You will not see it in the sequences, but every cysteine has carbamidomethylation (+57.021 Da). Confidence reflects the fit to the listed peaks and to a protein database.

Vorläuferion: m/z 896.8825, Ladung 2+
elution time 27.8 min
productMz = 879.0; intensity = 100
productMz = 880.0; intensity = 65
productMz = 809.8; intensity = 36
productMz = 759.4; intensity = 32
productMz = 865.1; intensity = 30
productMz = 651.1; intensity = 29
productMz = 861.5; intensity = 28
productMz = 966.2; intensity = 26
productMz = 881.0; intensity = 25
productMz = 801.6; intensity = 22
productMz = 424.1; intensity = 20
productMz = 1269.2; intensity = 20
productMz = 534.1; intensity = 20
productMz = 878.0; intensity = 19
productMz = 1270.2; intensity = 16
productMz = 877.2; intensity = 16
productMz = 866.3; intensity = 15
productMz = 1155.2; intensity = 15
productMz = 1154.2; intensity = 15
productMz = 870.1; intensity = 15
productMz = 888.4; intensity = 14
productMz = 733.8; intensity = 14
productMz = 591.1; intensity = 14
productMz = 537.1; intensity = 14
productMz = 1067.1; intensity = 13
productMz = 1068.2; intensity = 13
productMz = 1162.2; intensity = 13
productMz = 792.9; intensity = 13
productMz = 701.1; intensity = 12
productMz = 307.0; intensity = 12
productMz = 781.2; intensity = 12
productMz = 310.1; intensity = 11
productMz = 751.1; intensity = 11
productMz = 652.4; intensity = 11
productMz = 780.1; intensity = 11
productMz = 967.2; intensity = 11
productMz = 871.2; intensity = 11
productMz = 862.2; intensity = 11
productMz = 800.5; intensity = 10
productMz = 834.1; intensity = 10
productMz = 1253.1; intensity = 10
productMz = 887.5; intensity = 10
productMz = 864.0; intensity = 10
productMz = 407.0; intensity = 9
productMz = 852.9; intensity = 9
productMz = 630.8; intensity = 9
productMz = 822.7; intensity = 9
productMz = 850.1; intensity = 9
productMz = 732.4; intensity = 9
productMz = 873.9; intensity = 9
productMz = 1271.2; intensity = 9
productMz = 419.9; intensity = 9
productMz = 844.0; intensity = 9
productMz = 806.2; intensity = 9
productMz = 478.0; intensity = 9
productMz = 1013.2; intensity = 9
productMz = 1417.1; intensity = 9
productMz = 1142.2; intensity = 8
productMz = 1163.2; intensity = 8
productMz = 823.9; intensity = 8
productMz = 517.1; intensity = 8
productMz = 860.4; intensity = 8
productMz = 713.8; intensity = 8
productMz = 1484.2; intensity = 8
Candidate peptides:
* SSTTM(ox)DSTADENLNYK (99%)
Mods: oxidation on M5
Monoisotopic mass: 1791.7469 Da
Precursor error: +2.0 ppm
Backbone bonds with an ion: 11 of 15
Marked peaks:
productMz = 879.0; intensity = 100; assignment = ?
productMz = 880.0; intensity = 65; assignment = ?
productMz = 809.8; intensity = 36; assignment = y14++
productMz = 759.4; intensity = 32; assignment = y13++
productMz = 865.1; intensity = 30; assignment = ?
productMz = 651.1; intensity = 29; assignment = y5
productMz = 861.5; intensity = 28; assignment = ?
productMz = 966.2; intensity = 26; assignment = y8
productMz = 881.0; intensity = 25; assignment = ?
productMz = 801.6; intensity = 22; assignment = ?
productMz = 424.1; intensity = 20; assignment = y3
productMz = 1269.2; intensity = 20; assignment = y11
productMz = 534.1; intensity = 20; assignment = y9++
productMz = 878.0; intensity = 19; assignment = ?
productMz = 1270.2; intensity = 16; assignment = y11 isotope
productMz = 877.2; intensity = 16; assignment = y7-H2O
productMz = 866.3; intensity = 15; assignment = ?
productMz = 1155.2; intensity = 15; assignment = ?
productMz = 1154.2; intensity = 15; assignment = y10
productMz = 870.1; intensity = 15; assignment = ?
productMz = 888.4; intensity = 14; assignment = ?
productMz = 733.8; intensity = 14; assignment = ?
productMz = 591.1; intensity = 14; assignment = ?
productMz = 537.1; intensity = 14; assignment = y4
productMz = 1067.1; intensity = 13; assignment = y9
productMz = 1068.2; intensity = 13; assignment = ?
productMz = 1162.2; intensity = 13; assignment = ?
productMz = 792.9; intensity = 13; assignment = ?
productMz = 701.1; intensity = 12; assignment = ?
productMz = 307.0; intensity = 12; assignment = ?
productMz = 781.2; intensity = 12; assignment = ?
productMz = 310.1; intensity = 11; assignment = y2
productMz = 751.1; intensity = 11; assignment = ?
productMz = 652.4; intensity = 11; assignment = ?
productMz = 780.1; intensity = 11; assignment = y6
productMz = 967.2; intensity = 11; assignment = y8 isotope
productMz = 871.2; intensity = 11; assignment = ?
productMz = 862.2; intensity = 11; assignment = ?
productMz = 800.5; intensity = 10; assignment = ?
productMz = 834.1; intensity = 10; assignment = ?
productMz = 1253.1; intensity = 10; assignment = ?
productMz = 887.5; intensity = 10; assignment = prec-H2O++
productMz = 864.0; intensity = 10; assignment = ?
productMz = 407.0; intensity = 9; assignment = y3-NH3
productMz = 852.9; intensity = 9; assignment = ?
productMz = 630.8; intensity = 9; assignment = ?
productMz = 822.7; intensity = 9; assignment = ?
productMz = 850.1; intensity = 9; assignment = ?
productMz = 732.4; intensity = 9; assignment = ?
productMz = 873.9; intensity = 9; assignment = ?
productMz = 1271.2; intensity = 9; assignment = ?
productMz = 419.9; intensity = 9; assignment = ?
productMz = 844.0; intensity = 9; assignment = ?
productMz = 806.2; intensity = 9; assignment = ?
productMz = 478.0; intensity = 9; assignment = ?
productMz = 1013.2; intensity = 9; assignment = b10
productMz = 1417.1; intensity = 9; assignment = ?
productMz = 1142.2; intensity = 8; assignment = b11
productMz = 1163.2; intensity = 8; assignment = ?
productMz = 823.9; intensity = 8; assignment = ?
productMz = 517.1; intensity = 8; assignment = ?
productMz = 860.4; intensity = 8; assignment = ?
productMz = 713.8; intensity = 8; assignment = ?
productMz = 1484.2; intensity = 8; assignment = ?

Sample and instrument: Enzyme used for proteolysis: trypsin. Fragmented using CID. Low-resolution MS/MS; allow 0.5 m/z on fragment masses.